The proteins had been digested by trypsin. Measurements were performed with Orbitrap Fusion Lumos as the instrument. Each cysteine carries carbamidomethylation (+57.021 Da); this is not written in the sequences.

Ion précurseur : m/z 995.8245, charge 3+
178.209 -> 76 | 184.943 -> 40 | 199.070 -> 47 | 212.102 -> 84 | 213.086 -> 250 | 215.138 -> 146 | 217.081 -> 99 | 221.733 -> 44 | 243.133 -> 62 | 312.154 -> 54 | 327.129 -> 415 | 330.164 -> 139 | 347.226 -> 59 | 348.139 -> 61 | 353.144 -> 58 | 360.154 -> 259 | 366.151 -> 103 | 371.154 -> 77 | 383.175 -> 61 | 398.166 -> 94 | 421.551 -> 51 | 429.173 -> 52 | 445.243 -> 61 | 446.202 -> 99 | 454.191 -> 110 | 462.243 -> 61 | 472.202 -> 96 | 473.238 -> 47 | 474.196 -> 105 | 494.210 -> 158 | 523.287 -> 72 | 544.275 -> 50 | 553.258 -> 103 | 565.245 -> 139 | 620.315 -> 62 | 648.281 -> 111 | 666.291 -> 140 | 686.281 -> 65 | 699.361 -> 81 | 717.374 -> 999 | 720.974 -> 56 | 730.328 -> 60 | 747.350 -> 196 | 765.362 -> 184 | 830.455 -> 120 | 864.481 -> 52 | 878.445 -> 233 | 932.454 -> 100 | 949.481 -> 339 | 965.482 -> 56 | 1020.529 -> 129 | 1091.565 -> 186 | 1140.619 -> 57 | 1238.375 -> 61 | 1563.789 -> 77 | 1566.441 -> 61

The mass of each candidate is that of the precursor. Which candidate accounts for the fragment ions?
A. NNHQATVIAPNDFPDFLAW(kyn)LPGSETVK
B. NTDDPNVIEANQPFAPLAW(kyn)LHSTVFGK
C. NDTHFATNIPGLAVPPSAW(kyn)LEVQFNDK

The answer is NNHQATVIAPNDFPDFLAW(kyn)LPGSETVK, option A.

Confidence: 0.90
What each peak is:
| m/z | ion |
|---|---|
| 347.226 | y3 |
| 620.315 | y6 |
| 717.374 | y7 |
| 830.455 | y8 |
| 1020.529 | y9 |
| 1091.565 | y10 |
| 1563.789 | y14 |
| 366.151 | b3 |
| 494.210 | b4 |
| 565.245 | b5 |
| 666.291 | b6 |
| 765.362 | b7 |
| 878.445 | b8 |
| 949.481 | b9 |
| 699.361 | y7-18 |
| 348.139 | b3-18 |
| 648.281 | b6-18 |
| 747.350 | b7-18 |
| 932.454 | b9-17 |
| 199.070 | internal SE-18 |
| 212.102 | internal PN |
| 213.086 | internal PD |
| 217.081 | internal SE |
| 312.154 | internal ETV-18 |
| 327.129 | internal PND |
| 330.164 | internal ETV |
| 360.154 | internal DFP |
| 371.154 | internal PGSE |
| 398.166 | internal APND |
| 472.202 | internal PGSET |
| 473.238 | internal PDFL |
| 474.196 | internal PNDF |
| 544.275 | internal PDFLA |